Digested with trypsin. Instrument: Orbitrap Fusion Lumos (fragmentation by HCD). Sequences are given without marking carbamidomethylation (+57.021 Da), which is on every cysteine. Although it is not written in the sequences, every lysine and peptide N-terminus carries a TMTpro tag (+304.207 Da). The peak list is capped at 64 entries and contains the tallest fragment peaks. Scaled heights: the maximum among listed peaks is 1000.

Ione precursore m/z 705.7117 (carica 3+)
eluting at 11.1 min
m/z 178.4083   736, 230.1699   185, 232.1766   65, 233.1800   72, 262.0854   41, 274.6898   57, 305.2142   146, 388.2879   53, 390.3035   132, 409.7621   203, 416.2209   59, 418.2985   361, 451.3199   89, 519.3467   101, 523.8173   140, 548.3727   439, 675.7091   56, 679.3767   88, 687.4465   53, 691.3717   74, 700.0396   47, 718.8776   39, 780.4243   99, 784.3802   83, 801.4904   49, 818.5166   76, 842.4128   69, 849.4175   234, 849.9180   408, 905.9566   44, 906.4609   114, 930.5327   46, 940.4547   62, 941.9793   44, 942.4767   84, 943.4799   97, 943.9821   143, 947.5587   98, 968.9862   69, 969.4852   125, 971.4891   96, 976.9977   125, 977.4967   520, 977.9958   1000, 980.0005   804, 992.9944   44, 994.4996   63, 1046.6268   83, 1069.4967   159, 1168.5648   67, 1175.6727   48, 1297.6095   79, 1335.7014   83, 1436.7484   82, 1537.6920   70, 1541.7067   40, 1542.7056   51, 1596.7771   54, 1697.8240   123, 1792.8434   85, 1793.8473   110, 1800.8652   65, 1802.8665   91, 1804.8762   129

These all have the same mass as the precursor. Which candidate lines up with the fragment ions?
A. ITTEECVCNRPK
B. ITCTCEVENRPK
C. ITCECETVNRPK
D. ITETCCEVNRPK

Answer: B
Matching b and y ions: 12 for A, 24 for B, 15 for C and 15 for D.

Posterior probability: 99%
Peak labels:
548.3727,y2
849.9180,y11²⁺ iso1
418.2985,b1
849.4175,y11²⁺
409.7621,y4²⁺
1069.4967,b6
305.2142,tag ion
523.8173,y6²⁺
390.3035,a1
1697.8240,y11
519.3467,b2
780.4243,b4
947.5587,y5
451.3199,y1
679.3767,b3
1046.6268,y6
784.3802,b10²⁺
1335.7014,y8
1436.7484,y9
1297.6095,b8
818.5166,y4
1168.5648,b7
940.4547,b5
274.6898,y2²⁺
1596.7771,y10
687.4465,y3-NH3
801.4904,y4-NH3
1175.6727,y7
700.0396,precursor-NH3³⁺
930.5327,y5-NH3
718.8776,y9²⁺